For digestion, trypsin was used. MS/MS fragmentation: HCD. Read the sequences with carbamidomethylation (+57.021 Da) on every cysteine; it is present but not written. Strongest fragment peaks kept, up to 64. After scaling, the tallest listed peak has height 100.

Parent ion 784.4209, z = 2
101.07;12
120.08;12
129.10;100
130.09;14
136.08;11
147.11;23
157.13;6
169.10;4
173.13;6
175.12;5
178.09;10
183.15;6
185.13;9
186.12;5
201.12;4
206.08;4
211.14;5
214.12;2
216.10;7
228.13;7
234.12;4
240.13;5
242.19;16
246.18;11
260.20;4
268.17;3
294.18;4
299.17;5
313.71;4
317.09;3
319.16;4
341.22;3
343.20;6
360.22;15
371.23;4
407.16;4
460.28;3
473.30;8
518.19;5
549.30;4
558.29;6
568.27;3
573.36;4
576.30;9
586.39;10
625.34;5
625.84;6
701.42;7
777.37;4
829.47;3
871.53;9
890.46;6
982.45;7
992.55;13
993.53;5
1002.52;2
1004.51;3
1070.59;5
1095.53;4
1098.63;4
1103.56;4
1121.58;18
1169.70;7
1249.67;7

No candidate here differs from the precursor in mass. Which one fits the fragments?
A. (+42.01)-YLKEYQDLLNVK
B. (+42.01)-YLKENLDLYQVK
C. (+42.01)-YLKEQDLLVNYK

A.

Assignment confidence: almost certain, 99%
Identified fragments: 129.10 y_1-H2O, 147.11 y_1, 1121.58 y_9, 360.22 y_3, 130.09 y_1-NH3, 992.55 y_8, 101.07 imm Q, 246.18 y_2, 136.08 imm Y, 586.39 y_5, 178.09 a_1, 576.30 b_4, 473.30 y_4, 1249.67 y_10, 982.45 b_7, 701.42 y_6, 558.29 b_4-H2O, 343.20 y_3-NH3, 625.84 y_10++ 13C, 625.34 y_10++, 371.23 LKE internal, 1103.56 y_9-H2O, 206.08 b_1, 1095.53 b_8, 319.16 b_2, 407.16 YQD internal, 341.22 LLN internal, 829.47 y_7